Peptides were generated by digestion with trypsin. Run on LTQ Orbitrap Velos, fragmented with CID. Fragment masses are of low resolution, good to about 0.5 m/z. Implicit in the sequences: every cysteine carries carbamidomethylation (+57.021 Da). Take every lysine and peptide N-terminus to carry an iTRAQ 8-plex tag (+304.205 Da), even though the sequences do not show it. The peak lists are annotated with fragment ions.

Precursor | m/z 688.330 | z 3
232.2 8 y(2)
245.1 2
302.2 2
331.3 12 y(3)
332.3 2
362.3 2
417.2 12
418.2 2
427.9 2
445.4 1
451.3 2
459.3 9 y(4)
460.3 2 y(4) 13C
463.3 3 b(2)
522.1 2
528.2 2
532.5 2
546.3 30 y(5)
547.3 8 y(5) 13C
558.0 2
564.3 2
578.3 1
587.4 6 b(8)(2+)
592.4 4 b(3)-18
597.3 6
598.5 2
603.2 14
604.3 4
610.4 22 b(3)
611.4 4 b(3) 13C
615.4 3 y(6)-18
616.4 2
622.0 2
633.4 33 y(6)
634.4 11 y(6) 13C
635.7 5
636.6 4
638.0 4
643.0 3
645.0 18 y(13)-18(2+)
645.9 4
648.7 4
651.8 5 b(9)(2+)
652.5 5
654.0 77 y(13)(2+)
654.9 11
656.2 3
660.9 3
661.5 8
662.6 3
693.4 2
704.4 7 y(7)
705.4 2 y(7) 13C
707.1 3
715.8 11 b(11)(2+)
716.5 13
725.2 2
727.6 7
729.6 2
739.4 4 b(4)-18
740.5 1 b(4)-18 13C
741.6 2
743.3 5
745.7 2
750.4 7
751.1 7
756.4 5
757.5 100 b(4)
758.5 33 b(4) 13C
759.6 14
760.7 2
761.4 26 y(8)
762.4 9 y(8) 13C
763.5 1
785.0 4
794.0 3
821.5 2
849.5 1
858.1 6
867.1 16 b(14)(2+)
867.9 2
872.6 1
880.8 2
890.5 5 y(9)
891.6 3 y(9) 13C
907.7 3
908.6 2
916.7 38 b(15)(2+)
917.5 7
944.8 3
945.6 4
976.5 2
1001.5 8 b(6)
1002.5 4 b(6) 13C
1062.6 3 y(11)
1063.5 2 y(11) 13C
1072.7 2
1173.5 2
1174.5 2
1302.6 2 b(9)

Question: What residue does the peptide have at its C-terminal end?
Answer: That is arginine (R).

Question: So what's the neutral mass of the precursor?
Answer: (m/z − 1.00728) × 3 = 2061.968 Da.

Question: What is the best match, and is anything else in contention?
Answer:
* GTFFPM[Oxidation]GDEGASSQVGR 0.99

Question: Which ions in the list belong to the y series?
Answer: y2, y3, y4, y5, y6, y7, y8, y9, y11 and y13.

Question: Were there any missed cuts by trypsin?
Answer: None were missed.